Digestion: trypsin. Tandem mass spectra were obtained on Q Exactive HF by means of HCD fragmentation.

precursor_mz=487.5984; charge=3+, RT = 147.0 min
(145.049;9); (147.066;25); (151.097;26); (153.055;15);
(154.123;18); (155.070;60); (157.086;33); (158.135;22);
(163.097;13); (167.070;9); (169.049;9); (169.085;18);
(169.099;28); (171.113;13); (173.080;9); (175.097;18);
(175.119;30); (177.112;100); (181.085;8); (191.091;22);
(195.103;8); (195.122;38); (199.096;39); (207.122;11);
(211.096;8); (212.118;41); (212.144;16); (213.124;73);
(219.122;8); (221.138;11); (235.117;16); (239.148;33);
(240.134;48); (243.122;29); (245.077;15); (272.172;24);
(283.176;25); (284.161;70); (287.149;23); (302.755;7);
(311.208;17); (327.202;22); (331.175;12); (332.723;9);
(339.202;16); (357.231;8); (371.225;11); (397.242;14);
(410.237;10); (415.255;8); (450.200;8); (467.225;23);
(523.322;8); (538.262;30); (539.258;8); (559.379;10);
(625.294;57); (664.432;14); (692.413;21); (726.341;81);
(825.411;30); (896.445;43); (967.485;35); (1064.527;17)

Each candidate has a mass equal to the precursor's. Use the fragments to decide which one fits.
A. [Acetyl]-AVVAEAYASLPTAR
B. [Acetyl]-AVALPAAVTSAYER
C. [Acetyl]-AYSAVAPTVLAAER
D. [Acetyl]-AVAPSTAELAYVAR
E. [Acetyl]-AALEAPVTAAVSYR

The answer is B. Match counts for b and y ions: 2 for A, 11 for B, 1 for C, 4 for D and 1 for E.

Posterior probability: 0.99
Fragment matches: 726.341 is y6, 213.124 is b2, 284.161 is b3, 625.294 is y5, 240.134 is PAA internal, 896.445 is y8, 967.485 is y9, 825.411 is y7, 175.119 is y1, 538.262 is y4, 467.225 is y3, 339.202 is PAAV internal, 397.242 is b4, 450.200 is y3-NH3